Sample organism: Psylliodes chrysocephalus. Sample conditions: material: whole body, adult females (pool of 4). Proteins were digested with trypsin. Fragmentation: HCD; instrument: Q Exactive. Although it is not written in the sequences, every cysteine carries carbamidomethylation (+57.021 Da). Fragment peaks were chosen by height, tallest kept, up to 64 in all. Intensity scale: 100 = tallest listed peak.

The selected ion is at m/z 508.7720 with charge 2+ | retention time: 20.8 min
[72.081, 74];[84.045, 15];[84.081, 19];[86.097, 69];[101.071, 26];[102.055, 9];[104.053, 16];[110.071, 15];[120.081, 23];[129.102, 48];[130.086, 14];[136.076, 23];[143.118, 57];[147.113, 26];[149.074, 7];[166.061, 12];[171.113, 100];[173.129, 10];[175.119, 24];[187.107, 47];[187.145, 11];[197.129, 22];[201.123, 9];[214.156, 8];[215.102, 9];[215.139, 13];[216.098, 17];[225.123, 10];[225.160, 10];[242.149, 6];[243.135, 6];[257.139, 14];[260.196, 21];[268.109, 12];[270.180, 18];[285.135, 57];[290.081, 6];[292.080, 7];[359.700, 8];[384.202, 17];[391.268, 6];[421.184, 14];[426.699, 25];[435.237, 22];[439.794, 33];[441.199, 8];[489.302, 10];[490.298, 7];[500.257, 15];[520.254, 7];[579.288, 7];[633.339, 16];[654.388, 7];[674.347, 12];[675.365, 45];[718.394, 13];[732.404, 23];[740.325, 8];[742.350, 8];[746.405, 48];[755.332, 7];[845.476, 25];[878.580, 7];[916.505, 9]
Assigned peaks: y1 +K at 147.113, y3 +CN at 421.184, y4 +V at 520.254, y5 +L at 633.339, y6 +V at 732.404, y7^2+ +H at 435.237, b2 +FH at 285.135, b3 +V at 384.202, y1-H2O at 129.102, y1-NH3 at 130.086, a2 at 257.139, parent-NH3^2+ at 500.257, immonium V at 72.081, immonium K-NH3 at 84.081, immonium L/I at 86.097, immonium H at 110.071, immonium F at 120.081
Proposed sequence: FHVLVCNK (prob. 0.99)
PTMs: only the fixed ones | Theoretical neutral mass: 1015.5273 Da | Mass error: +2.1 ppm | Matched intensity: 37% | Backbone bonds with an ion: 6 of 7 | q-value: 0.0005 | Protein: TOM1-like protein 2 (PSYICH_LOCUS3238, A0A9P0CEP8) | Neutral mass: 1015.529 Da | Order taken from the database: C6-N7